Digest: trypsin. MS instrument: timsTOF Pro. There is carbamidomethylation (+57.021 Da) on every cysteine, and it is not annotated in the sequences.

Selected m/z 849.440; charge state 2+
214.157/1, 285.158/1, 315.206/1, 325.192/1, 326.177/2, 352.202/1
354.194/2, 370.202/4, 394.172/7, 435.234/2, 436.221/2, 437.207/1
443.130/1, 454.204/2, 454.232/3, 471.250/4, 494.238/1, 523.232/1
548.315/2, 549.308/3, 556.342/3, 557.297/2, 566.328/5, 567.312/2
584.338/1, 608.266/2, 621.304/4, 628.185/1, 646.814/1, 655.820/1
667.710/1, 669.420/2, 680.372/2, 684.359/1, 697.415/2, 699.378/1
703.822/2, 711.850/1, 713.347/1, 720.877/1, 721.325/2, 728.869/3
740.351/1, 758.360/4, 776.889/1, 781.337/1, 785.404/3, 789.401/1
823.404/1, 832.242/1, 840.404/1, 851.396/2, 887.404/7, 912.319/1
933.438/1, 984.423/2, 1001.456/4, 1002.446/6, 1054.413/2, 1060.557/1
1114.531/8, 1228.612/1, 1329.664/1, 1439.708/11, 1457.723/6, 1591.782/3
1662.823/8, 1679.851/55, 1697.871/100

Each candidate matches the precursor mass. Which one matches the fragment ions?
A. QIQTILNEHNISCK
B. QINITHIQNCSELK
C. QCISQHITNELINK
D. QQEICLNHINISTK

A; QIQTILNEHNISCK. The counts of b and y ions that match are 12 for A, 2 for B, 1 for C and 1 for D.

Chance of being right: 0.99
Marked peaks: a2+ at 214.157 | b3-H2O+ at 352.202 | b3+ at 370.202 | y3+ at 394.172 | b4-NH3+ at 454.232 | b4+ at 471.250 | internal LNEH at 494.238 | a5+ at 556.342 | b5-H2O+ at 566.328 | b5-NH3+ at 567.312 | b5+ at 584.338 | y5+ at 621.304 | y11-H2O++ at 655.820 | b6+ at 697.415 | y12++ at 728.869 | y6-H2O+ at 740.351 | y6+ at 758.360 | y13-NH3++ at 776.889 | y13++ at 785.404 | y7+ at 887.404 | y8-NH3+ at 984.423 | y8+ at 1001.456 | b9-NH3+ at 1060.557 | y9+ at 1114.531 | y12-NH3+ at 1439.708 | precursor+ at 1697.871